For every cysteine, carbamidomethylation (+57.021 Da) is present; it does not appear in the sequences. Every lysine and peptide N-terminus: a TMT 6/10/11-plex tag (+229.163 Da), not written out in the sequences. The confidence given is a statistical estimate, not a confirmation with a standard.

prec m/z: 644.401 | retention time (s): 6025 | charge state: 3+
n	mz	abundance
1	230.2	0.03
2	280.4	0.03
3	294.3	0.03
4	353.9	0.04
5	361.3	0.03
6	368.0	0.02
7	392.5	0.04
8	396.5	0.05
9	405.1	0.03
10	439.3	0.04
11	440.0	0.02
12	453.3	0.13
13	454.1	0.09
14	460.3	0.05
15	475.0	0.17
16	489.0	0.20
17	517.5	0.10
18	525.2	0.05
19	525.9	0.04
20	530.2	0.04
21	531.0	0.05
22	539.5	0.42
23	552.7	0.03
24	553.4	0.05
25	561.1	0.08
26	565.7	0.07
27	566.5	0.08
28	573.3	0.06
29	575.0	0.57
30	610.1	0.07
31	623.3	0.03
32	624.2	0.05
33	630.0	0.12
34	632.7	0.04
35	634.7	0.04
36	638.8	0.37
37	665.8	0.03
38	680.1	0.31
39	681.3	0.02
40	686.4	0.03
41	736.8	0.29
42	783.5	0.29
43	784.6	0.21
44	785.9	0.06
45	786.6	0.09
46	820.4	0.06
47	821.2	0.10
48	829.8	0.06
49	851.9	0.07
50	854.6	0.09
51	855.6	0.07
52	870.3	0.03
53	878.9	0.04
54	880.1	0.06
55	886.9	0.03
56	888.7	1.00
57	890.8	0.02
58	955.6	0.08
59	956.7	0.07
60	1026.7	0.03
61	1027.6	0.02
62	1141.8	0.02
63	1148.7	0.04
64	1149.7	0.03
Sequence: KFGNATAPLLVSVR
Confidence: very high, 99%
Alternatives: none close
Chemical formula: C83[13C]8H153N21[15N]2O22
Calculated monoisotopic mass: 1930.1770 Da
Intensity explained: 62%
Bond coverage: 8 of 13
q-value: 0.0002
Organism: Paratrimastix pyriformis
Ion assignments: 361.3 -> y3 +SVR; 460.3 -> y4 +V; 573.3 -> y5 +L; 686.4 -> y6 +L; 783.5 -> y7 +P; 392.5 -> y7^2; 854.6 -> y8 +A; 955.6 -> y9 +T; 1026.7 -> y10 +A; 453.3 -> b4^2; 489.0 -> b5^2 +A; 539.5 -> b6^2 +T; 1148.7 -> b7 +A; 575.0 -> b7^2; 680.1 -> b9^2 +PL; 736.8 -> b10^2 +L; 888.7 -> b4-NH3; 638.8 -> prec-H2O^3; 1027.6 -> y10 M+1; 1149.7 -> b7 M+1

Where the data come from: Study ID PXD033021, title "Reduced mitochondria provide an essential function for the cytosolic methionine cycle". The sample comes from Paratrimastix pyriformis. Conditions of this sample: material: cells; tmt channels: differential centrifugation subcellular fractions (LOPIT). Proteins were proteolysed with trypsin. Precursors were fragmented using CID; instrument: Orbitrap Fusion. MS2 resolution: low (0.5 m/z tolerance).